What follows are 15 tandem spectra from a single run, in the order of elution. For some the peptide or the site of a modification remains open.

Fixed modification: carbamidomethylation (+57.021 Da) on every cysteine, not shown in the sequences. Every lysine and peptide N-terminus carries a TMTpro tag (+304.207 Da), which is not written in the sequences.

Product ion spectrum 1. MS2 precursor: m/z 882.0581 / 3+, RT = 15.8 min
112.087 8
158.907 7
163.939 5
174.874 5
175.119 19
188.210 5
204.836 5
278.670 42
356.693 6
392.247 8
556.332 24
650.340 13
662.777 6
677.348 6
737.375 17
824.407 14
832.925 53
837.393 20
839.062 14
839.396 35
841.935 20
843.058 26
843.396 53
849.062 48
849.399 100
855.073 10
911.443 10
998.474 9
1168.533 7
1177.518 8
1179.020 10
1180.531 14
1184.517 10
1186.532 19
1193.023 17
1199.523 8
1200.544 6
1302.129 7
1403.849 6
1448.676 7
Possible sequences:
#1 SSGNSSSSGSGSGSTSAGSSS[Phospho]PGARR selected as M+1	medium, 70%
Ions assigned:
- y(1), 175.119
- y(5), 556.332
- y(5)^2, 278.670
- b(1), 392.247
- b(4), 650.340
- b(5), 737.375
- b(6), 824.407
- b(7), 911.443
- b(8), 998.474
- y(7)-H3PO4^2, 356.693
- p-H3PO4^3, 849.062
- imm. R-NH3, 112.087
- p-H3PO4^3 M+1, 849.399

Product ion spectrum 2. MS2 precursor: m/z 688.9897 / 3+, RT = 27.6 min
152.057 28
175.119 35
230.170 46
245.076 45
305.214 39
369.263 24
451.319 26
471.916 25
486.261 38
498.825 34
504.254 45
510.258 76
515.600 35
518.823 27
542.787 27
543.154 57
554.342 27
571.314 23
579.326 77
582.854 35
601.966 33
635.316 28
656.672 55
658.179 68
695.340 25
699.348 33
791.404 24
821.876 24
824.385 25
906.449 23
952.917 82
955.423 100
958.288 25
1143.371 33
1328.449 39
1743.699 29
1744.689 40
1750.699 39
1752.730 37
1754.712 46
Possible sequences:
#1 KGQGGAGAGDDEEED with a sodium ion in place of a proton (+21.982 Da); the site is not settled	fairly high, 90%
Taxon: Homo sapiens
Ions assigned:
- y(4), 543.154
- y(5), 658.179
- y(9), 958.288
- y(12), 1143.371
- y(14), 1328.449
- b(1)^2, 369.263
- b(5)^2, 518.823
- b(6)^2, 554.342
- b(7)^2, 582.854
- y(2)-H2O, 245.076
- cleaved tag, 305.214

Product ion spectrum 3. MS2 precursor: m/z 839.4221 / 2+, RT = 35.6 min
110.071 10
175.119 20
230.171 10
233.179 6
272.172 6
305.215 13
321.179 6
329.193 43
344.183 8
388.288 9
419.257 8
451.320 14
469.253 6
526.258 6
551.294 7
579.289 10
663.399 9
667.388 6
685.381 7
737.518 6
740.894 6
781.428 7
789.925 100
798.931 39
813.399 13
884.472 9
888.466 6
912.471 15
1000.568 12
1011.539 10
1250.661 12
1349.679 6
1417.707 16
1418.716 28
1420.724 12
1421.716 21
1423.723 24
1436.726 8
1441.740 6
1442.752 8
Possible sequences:
#1 NCPHVVVGT[Phospho]PGR selected as M+1	high, 99%
Formula: C62[13C]7H115N20[15N]2O22PS; Explained intensity: 52%; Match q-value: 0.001; Taxon: Homo sapiens
Ions assigned:
- y(1), 175.119
- y(3), 329.193
- b(1), 419.257
- b(2), 579.289
- b(4), 813.399
- b(5), 912.471
- b(6), 1011.539
- y(5)-H3PO4, 469.253
- y(7)-H3PO4, 667.388
- y(10)-H3PO4, 1000.568
- b(9)-H3PO4, 1250.661
- a(2), 551.294
- a(5), 884.472
- p-H3PO4^2, 789.925
- imm. H, 110.071
- cleaved tag, 305.215

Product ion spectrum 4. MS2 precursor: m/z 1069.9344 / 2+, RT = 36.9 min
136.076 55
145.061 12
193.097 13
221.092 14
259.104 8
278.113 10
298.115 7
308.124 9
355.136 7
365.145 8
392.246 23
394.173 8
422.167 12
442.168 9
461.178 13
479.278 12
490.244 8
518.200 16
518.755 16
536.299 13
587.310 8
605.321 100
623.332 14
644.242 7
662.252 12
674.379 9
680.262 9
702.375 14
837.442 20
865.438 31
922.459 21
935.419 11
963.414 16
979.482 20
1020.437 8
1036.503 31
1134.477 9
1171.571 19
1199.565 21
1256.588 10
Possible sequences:
#1 SSGS[Phospho]PYGGGYGSGGGSGGYGS	fairly high, 95%
Formula: C80[13C]7H125N22[15N]2O37P; Explained intensity: 74%; Taxon: Homo sapiens
Ions assigned:
- b(1), 392.246
- b(2), 479.278
- b(3), 536.299
- b(6), 963.414
- b(7), 1020.437
- b(9), 1134.477
- y(2)-H2O, 145.061
- y(3)-H2O, 308.124
- y(4)-H2O, 365.145
- y(5)-H2O, 422.167
- y(9)-H2O, 680.262
- b(4)-H3PO4, 605.321
- b(5)-H3PO4, 702.375
- b(6)-H3PO4, 865.438
- b(7)-H3PO4, 922.459
- b(8)-H3PO4, 979.482
- b(9)-H3PO4, 1036.503
- b(10)-H3PO4, 1199.565
- b(11)-H3PO4, 1256.588
- a(6), 935.419
- int YG-CO, 193.097
- int YG, 221.092
- int GSGG, 259.104
- int YGG, 278.113
- imm. Y, 136.076

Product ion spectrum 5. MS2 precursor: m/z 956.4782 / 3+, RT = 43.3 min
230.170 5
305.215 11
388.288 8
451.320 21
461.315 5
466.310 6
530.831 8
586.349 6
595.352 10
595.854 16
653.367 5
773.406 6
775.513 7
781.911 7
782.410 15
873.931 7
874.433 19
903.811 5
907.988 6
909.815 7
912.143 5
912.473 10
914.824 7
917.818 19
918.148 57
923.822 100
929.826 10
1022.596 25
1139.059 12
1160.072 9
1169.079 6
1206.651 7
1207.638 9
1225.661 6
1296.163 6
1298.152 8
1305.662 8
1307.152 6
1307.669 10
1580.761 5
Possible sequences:
#1 RGLLYDS[Phospho]DEEDEERPARK selected as M+1	fairly high, 90%
Formula: C106[13C]14H195N30[15N]4O44P; Explained intensity: 34%; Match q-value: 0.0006; Taxon: Homo sapiens
Ions assigned:
- y(1), 451.320
- y(4), 775.513
- y(5)^2, 466.310
- y(6)^2, 530.831
- y(7)^2, 595.352
- y(10)^2, 781.911
- b(1), 461.315
- b(6), 1022.596
- y(7)-H2O^2, 586.349
- y(12)-H3PO4^2, 873.931
- b(8)-H3PO4, 1206.651
- cleaved tag, 305.215
- y(7)^2 M+1, 595.854
- y(10)^2 M+1, 782.410
- y(12)-H3PO4^2 M+1, 874.433

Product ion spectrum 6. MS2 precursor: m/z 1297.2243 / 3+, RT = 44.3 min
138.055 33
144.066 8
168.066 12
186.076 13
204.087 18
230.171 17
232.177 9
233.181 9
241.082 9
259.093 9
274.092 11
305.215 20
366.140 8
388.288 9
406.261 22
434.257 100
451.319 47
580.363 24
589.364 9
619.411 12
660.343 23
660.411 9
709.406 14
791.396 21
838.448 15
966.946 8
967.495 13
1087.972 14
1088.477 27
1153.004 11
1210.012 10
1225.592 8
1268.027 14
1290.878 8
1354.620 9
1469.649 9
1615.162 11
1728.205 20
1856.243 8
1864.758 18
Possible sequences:
#1 EPEMPGPREESEEEEDEDDEEEEEEEK selected as M+2	fairly high, 90%
Formula: C145[13C]14H241N33[15N]4O73S; Explained intensity: 56%; Taxon: Homo sapiens
Ions assigned:
- y(1), 451.319
- y(2), 580.363
- y(3), 709.406
- y(4), 838.448
- y(5), 967.495
- y(8), 1354.620
- y(9), 1469.649
- b(1), 434.257
- b(4), 791.396
- b(16)^2, 1087.972
- b(18)^2, 1210.012
- a(1), 406.261
- p-NH3^3, 1290.878
- int EE-H2O, 241.082
- int EE, 259.093
- cleaved tag, 305.215
- b(16)^2 M+1, 1088.477

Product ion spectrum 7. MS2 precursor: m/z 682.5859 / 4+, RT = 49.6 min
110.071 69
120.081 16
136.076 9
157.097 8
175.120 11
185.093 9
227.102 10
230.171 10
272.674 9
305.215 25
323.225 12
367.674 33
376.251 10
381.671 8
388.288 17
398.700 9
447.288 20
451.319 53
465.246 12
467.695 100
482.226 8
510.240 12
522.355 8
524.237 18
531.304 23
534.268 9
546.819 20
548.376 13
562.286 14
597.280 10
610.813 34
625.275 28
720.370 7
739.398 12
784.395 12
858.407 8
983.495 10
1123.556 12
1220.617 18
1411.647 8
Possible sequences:
#1 CCHGDLLECADDRADLAK	high, 99%
Formula: C99[13C]14H185N29[15N]4O38S3; Explained intensity: 51%; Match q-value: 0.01
Ions assigned:
- y(1), 451.319
- y(2), 522.355
- y(7)^2, 546.819
- y(11)^2, 784.395
- y(15)^2, 983.495
- b(1), 465.246
- b(2), 625.275
- b(3)^2, 381.671
- b(5)^2, 467.695
- b(6)^2, 524.237
- a(2), 597.280
- imm. H, 110.071
- cleaved tag, 305.215

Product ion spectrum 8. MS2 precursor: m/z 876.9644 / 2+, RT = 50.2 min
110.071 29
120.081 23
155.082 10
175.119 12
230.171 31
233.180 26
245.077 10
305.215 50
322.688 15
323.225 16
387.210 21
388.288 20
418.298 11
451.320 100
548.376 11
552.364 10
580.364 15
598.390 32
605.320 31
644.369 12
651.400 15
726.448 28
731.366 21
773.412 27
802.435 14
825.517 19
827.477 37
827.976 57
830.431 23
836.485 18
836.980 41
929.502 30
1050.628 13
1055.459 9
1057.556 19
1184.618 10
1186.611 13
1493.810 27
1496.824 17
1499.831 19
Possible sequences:
#1 GQDGS[Phospho]VVQFK	high, 99%
Formula: C62[13C]14H124N15[15N]4O25P; Explained intensity: 47%; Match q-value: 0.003
Ions assigned:
- y(1), 451.320
- y(2), 598.390
- y(3), 726.448
- y(4), 825.517
- b(3), 605.320
- y(7)-H3PO4, 1050.628
- b(5)-H3PO4, 731.366
- b(6)-H3PO4, 830.431
- b(7)-H3PO4, 929.502
- b(8)-H3PO4, 1057.556
- p-H3PO4^2, 827.976
- imm. F, 120.081
- cleaved tag, 305.215

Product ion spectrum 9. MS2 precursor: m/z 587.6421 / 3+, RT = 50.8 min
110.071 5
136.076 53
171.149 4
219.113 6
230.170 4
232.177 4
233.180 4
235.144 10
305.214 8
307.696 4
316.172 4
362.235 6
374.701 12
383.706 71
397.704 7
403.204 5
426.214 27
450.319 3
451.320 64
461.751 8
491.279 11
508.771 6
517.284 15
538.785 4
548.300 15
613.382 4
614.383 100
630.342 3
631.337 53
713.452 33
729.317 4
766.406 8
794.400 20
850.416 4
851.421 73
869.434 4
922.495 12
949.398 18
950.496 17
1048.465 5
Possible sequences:
#1 GEGT[Phospho]YGVVYK	high, 99%
Formula: C65[13C]14H124N13[15N]4O25P; Explained intensity: 67%; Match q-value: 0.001
Ions assigned:
- y(1), 451.320
- y(2), 614.383
- y(2)^2, 307.696
- y(3), 713.452
- b(1), 362.235
- b(2), 491.279
- b(3), 548.300
- b(4), 729.317
- b(6), 949.398
- b(7), 1048.465
- b(4)-H3PO4, 631.337
- b(5)-H3PO4, 794.400
- b(6)-H3PO4, 851.421
- b(7)-H3PO4, 950.496
- imm. Y, 136.076
- cleaved tag, 305.214

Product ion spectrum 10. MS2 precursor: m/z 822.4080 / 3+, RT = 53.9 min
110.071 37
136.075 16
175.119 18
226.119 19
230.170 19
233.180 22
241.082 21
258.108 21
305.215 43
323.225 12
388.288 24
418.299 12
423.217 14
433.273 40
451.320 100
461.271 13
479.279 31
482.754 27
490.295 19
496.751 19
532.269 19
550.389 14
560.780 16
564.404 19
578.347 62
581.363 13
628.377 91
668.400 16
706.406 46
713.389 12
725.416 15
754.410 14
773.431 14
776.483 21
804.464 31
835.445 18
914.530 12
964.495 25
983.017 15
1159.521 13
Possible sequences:
#1 MHGGTGFAGIDSSS[Phospho]PEVK	low, 55%
#2 MHGGTGFAGIDS[Phospho]SSPEVK	very low, 20%
#3 MHGGTGFAGIDSS[Phospho]SPEVK	very low, 15%
The site of the modification is ambiguous.
Taxon: Homo sapiens
Ions assigned under the best match:
- y(1), 451.320
- y(2), 550.389
- y(4), 776.483
- b(6)^2, 423.217
- b(7)^2, 496.751
- b(8)^2, 532.269
- b(9)^2, 560.780
- imm. H, 110.071
- cleaved tag, 305.215

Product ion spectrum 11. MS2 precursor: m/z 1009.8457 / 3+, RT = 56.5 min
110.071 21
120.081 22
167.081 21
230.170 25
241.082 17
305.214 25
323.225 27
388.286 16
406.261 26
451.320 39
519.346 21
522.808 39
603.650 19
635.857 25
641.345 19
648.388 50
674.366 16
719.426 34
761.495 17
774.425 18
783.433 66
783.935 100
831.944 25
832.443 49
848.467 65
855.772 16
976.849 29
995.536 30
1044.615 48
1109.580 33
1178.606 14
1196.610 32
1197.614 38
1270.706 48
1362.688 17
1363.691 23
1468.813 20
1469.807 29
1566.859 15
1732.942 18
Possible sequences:
#1 TLEAEFNSPS[Phospho]PPTPEPGEGPRK selected as M+2	fairly high, 95%
Formula: C118[13C]14H208N29[15N]4O45P; Explained intensity: 72%; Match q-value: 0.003; Taxon: Homo sapiens
Ions assigned:
- y(1), 451.320
- y(4), 761.495
- y(7), 1044.615
- y(7)^2, 522.808
- y(9), 1270.706
- y(9)^2, 635.857
- y(11), 1468.813
- y(12)^2, 783.433
- b(1), 406.261
- b(2), 519.346
- b(3), 648.388
- b(4), 719.426
- b(5), 848.467
- b(6), 995.536
- b(7), 1109.580
- b(8), 1196.610
- y(12)-H2O^2, 774.425
- b(8)-H2O, 1178.606
- b(10)-H3PO4, 1362.688
- imm. F, 120.081
- cleaved tag, 305.214
- y(12)^2 M+1, 783.935
- b(8) M+1, 1197.614
- b(10)-H3PO4 M+1, 1363.691
- y(11) M+1, 1469.807

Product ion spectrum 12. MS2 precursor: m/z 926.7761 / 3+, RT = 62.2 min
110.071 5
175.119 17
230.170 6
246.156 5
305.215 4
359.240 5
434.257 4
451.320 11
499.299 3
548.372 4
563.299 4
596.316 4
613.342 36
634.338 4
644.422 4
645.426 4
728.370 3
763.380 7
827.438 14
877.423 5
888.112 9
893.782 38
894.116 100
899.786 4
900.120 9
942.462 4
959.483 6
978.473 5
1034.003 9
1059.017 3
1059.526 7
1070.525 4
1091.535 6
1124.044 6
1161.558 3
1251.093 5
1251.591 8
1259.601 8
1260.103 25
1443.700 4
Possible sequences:
#1 EEAENTLQSFRQDVDNAS[Phospho]LAR selected as M+1	high, 99%
Formula: C106[13C]7H183N32[15N]2O45P; Explained intensity: 68%; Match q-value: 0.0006; Taxon: Homo sapiens
Ions assigned:
- y(1), 175.119
- y(2), 246.156
- y(3), 359.240
- b(1), 434.257
- b(2), 563.299
- b(3), 634.338
- b(4), 763.380
- b(5), 877.423
- b(6), 978.473
- b(15)^2, 1034.003
- y(5)-H3PO4, 499.299
- y(6)-H3PO4, 613.342
- y(7)-H3PO4, 728.370
- y(8)-H3PO4, 827.438
- y(9)-H3PO4, 942.462
- y(10)-H3PO4, 1070.525
- y(19)-H3PO4^2, 1059.017
- p-H3PO4^3, 893.782
- cleaved tag, 305.215
- p-H3PO4^3 M+1, 894.116
- y(19)-H3PO4^2 M+1, 1059.526

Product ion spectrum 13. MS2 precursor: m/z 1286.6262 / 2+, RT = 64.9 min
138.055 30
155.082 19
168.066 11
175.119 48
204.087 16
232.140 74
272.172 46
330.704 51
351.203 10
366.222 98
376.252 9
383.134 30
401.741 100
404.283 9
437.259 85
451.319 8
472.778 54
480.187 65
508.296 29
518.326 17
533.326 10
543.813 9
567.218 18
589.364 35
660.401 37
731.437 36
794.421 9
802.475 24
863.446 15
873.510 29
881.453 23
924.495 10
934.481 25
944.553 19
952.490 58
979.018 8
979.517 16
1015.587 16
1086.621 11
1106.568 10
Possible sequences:
#1 AAAAAAAAAAAPPAPPEGAS[Phospho]PGDSAR selected as M+1	low, 50%
#2 AAAAAAAAAAAPPAPPEGASPGDS[Phospho]AR selected as M+1	very low, 35%
The site of the modification is ambiguous.
Taxon: Homo sapiens
Ions assigned under the best match:
- y(1), 175.119
- b(1), 376.252
- b(3), 518.326
- b(4), 589.364
- b(5), 660.401
- b(6), 731.437
- b(7), 802.475
- b(8), 873.510
- b(9), 944.553
- b(10), 1015.587
- b(11), 1086.621

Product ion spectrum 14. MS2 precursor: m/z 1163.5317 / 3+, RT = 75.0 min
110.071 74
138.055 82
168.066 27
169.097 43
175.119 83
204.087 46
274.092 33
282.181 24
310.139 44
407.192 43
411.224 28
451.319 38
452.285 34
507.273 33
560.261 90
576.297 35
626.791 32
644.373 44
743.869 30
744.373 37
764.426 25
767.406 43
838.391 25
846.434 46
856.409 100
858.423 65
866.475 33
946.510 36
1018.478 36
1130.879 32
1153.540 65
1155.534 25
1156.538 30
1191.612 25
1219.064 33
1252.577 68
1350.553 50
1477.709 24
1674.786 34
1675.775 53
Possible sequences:
#1 FWEVIS[Phospho]DEHGIDPTGTYHGDSDLQLDR selected as M+2	fairly high, 90%
Formula: C144[13C]7H222N37[15N]2O54P; Explained intensity: 31%; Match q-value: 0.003; Taxon: Homo sapiens
Ions assigned:
- y(1), 175.119
- y(5), 644.373
- y(7), 846.434
- y(9), 1018.478
- y(10), 1155.534
- y(15), 1674.786
- b(1), 452.285
- b(3), 767.406
- b(4), 866.475
- b(10)-H3PO4^2, 743.869
- imm. H, 110.071
- b(10)-H3PO4^2 M+1, 744.373
- y(10) M+1, 1156.538

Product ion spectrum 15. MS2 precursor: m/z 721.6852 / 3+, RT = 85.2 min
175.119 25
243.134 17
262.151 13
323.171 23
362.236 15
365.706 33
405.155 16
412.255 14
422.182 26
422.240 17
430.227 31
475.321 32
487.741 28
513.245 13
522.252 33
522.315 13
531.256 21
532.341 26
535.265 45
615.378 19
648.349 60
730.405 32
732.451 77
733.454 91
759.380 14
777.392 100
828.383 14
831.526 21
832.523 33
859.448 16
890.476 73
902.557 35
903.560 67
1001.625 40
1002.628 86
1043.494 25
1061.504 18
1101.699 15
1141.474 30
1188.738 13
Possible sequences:
#1 GLGT[Phospho]DEDSLIEIICSR selected as M+1	high, 99%
Formula: C81[13C]7H150N21[15N]2O35PS; Explained intensity: 45%; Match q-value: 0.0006
Ions assigned:
- y(1), 175.119
- y(2), 262.151
- y(3), 422.182
- y(4), 535.265
- y(5), 648.349
- y(6), 777.392
- y(7), 890.476
- b(1), 362.236
- b(2), 475.321
- b(3), 532.341
- b(5), 828.383
- y(3)-NH3, 405.155
- y(6)-H2O, 759.380
- b(4)-H3PO4, 615.378
- b(5)-H3PO4, 730.405
- b(6)-H3PO4, 859.448
- b(8)-H3PO4, 1061.504
- b(8)-H2O, 1141.474
- int IE, 243.134

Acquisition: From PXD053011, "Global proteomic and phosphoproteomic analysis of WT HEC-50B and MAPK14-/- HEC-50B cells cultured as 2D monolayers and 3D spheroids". The sample was prepared from Homo sapiens. Recorded for this sample: strain: HEC-50B; material: cells; time: 12 days culture; extract: phosphopeptides (Fe-NTA enrichment); mixed conditions: wild type and MAPK14 knockout, 2D monolayer and 3D spheroid; fraction: 1. Digestion: trypsin. Spectra were acquired by HCD fragmentation; the instrument was Orbitrap Exploris 480.